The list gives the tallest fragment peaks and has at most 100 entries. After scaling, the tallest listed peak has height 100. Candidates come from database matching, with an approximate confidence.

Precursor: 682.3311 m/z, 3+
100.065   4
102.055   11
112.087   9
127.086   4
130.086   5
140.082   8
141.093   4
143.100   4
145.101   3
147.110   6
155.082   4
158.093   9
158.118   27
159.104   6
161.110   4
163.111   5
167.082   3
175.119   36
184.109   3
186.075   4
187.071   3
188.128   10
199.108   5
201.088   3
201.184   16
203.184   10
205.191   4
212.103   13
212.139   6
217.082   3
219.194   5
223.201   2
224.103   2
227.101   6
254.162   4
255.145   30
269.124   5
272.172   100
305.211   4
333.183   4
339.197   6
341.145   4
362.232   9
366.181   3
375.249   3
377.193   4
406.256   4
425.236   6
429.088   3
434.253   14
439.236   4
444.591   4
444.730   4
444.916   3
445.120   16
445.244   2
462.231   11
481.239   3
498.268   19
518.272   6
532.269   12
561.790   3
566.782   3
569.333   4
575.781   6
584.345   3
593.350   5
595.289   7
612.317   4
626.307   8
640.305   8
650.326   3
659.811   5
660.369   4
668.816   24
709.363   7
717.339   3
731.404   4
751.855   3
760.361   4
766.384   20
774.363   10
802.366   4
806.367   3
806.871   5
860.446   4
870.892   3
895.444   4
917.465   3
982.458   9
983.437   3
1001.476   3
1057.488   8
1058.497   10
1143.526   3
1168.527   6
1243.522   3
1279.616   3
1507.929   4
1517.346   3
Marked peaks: 272.172 y2, 175.119 y1, 255.145 y2-NH3, 668.816 b10²⁺, 766.384 y7, 498.268 y4, 434.253 b1, 212.103 internal PN, 532.269 b7²⁺, 102.055 immonium E, 774.363 b12²⁺, 982.458 y9, 158.093 y1-NH3, 112.087 immonium R-NH3, 640.305 b9²⁺, 709.363 y6, 595.289 y5-NH3, 1168.527 y11, 227.101 internal PE, 575.781 b8²⁺, 339.197 b3²⁺, 199.108 internal PE-CO, 659.811 b10-H2O²⁺, 269.124 internal GPN, 806.871 y15²⁺ M+1, 660.369 b3-NH3, 305.211 tag ion, 341.145 internal NPE, 439.236 b5²⁺, 127.086 internal GP-CO, 731.404 b4-NH3, 406.256 a1, 155.082 internal GP, 612.317 y5, 860.446 b5-NH3, 254.162 y2-H2O, 481.239 y4-NH3, 566.782 b8-H2O²⁺, 917.465 b6-NH3, 806.367 y15²⁺, 1279.616 b9, 717.339 b11²⁺, 187.071 internal EG, 201.088 internal AE, 366.181 internal GPNP, 184.109 internal PN-CO, 217.082 internal ES
First choice: [+304.2054]-ESRAEGESEGPNPEPR (confidence 99%)
Modified residues: an iTRAQ 8-plex tag on the N-terminus
Calculated monoisotopic mass: 2043.9764 Da
Cleavages seen: 11 of 15
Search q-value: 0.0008
Protein: Serine and arginine rich splicing factor 4 (Srsf4, G3V798)
Order taken from the database: S2-R3, A4-E5, G6-E7, P13-E14

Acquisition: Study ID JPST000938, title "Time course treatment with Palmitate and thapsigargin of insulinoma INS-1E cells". This sample is of Rattus rattus origin. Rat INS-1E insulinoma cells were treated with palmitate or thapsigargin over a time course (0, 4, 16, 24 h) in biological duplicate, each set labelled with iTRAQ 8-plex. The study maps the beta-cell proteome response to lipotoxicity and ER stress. Experimental condition: material: INS-1E insulinoma cells; strain: INS-1E. For digestion, trypsin was used. MS instrument: LTQ Orbitrap Velos | fragmentation: HCD.